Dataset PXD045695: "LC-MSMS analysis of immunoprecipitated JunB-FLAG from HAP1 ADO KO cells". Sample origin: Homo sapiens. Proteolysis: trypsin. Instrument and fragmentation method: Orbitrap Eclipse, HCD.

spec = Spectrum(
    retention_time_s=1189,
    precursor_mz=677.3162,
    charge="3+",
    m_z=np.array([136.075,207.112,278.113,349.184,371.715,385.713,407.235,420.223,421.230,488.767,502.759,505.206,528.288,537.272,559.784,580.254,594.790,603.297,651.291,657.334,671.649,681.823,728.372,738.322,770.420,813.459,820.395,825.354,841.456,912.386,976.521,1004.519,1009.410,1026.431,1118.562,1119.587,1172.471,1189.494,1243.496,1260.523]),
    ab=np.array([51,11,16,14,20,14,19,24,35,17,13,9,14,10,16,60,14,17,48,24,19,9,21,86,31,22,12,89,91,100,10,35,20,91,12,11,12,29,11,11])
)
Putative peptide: KRAGDELAYNSSSAC[+57.0215]ASSR
Chance of being right: 99%
Close rivals: nothing close
Elemental formula: C80H132N28O32S | Measured neutral mass: 2028.927 Da
Ions assigned:
* 136.075 = immonium Y
* 278.113 = internal YN
* 349.184 = y3
* 385.713 = b7(2+)
* 420.223 = y4
* 421.230 = b8(2+)
* 502.759 = b9(2+)
* 505.206 = y10-NH3(2+)
* 528.288 = b5
* 559.784 = b10(2+)
* 580.254 = y5
* 594.790 = b11-NH3(2+)
* 603.297 = b11(2+)
* 651.291 = y6
* 657.334 = b6
* 671.649 = precursor-NH3(3+)
* 681.823 = b13-NH3(2+)
* 738.322 = y7
* 770.420 = b7
* 813.459 = a8
* 825.354 = y8
* 841.456 = b8
* 912.386 = y9
* 976.521 = a9
* 1004.519 = b9
* 1009.410 = y10-NH3
* 1026.431 = y10
* 1118.562 = b10
* 1172.471 = y11-NH3
* 1189.494 = y11
* 1243.496 = y12-NH3
* 1260.523 = y12